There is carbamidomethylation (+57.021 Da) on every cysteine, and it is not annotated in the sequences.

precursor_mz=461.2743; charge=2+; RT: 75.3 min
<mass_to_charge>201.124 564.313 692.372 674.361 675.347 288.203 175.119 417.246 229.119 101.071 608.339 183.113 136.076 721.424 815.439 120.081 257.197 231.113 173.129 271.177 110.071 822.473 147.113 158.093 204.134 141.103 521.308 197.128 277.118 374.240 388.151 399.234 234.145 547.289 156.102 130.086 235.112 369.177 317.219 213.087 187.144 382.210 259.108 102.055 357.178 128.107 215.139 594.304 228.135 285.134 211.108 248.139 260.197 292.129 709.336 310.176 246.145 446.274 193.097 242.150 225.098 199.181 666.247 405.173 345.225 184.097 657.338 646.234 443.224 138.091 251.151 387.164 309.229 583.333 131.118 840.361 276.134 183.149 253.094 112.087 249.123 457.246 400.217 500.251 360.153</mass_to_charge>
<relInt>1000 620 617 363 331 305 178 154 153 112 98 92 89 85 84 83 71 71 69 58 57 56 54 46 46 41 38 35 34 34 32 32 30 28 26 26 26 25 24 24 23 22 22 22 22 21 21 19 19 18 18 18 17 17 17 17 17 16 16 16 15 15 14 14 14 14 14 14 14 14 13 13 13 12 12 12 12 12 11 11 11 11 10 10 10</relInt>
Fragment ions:
- 147.113: y1 +K
- 204.134: y2 +G
- 317.219: y3 +L
- 374.240: y4 +G
- 521.308: y5 +F
- 608.339: y6 +S
- 721.424: y7 +L
- 822.473: y8 +T
- 201.124: b2 +VT
- 130.086: y1-NH3
- 183.113: b2-H2O
- 173.129: a2
- 228.135: int(GLG)
- 292.129: int(SFG)
- 120.081: imm(F)
Possible sequences: {"VTLSFGLGK": "almost certain"}
Molecular formula: C43H72N10O12 | Calculated monoisotopic mass: 920.5331 Da | Share of listed intensity explained: 29% | Bond coverage: 8 of 8 | Neutral mass: 920.534 Da | Order taken from the database: none

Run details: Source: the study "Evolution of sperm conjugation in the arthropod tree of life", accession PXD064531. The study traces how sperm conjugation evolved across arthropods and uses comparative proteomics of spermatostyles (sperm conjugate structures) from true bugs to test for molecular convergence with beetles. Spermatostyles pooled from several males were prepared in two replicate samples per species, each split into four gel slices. The sample: organism: Cuerna striata; material: spermatostyles (pooled from several males); extract: SDS-PAGE gel slice, in-gel tryptic digest; fraction: gel slice 2. Enzyme: trypsin. What were the spectra measured on? Orbitrap Fusion Lumos.